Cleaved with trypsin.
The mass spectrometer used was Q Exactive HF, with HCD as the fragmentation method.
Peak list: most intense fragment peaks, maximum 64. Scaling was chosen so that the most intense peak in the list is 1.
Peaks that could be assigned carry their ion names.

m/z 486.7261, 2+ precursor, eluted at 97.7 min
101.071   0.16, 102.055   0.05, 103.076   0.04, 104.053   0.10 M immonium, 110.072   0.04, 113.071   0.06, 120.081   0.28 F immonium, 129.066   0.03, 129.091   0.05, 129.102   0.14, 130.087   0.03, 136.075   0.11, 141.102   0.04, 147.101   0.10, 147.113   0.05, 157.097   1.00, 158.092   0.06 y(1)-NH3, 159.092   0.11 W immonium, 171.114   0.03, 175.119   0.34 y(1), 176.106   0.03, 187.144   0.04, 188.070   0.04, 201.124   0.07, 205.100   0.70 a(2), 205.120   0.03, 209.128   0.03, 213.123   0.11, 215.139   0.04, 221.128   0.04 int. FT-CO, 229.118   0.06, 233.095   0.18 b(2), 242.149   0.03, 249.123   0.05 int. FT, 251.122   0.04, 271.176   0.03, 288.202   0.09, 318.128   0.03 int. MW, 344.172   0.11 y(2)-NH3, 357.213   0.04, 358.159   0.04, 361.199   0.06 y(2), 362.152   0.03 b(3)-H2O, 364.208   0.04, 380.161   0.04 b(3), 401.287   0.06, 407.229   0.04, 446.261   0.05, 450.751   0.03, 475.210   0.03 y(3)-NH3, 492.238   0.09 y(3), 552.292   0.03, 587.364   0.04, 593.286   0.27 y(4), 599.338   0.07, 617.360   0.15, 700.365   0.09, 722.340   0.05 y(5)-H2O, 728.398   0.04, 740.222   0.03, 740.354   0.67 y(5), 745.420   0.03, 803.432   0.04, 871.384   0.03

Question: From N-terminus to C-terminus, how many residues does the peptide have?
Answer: 7 residues long.

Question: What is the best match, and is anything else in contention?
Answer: TMFTMWR [0.99]
Probable second peptide in the scan: LKDLELQESLIR, 3+, precursor 486.28. Ions: 288.202 y(2) | 357.213 b(3) | 401.287 y(3) | 599.338 b(5) | 617.360 y(5) | 745.420 y(6)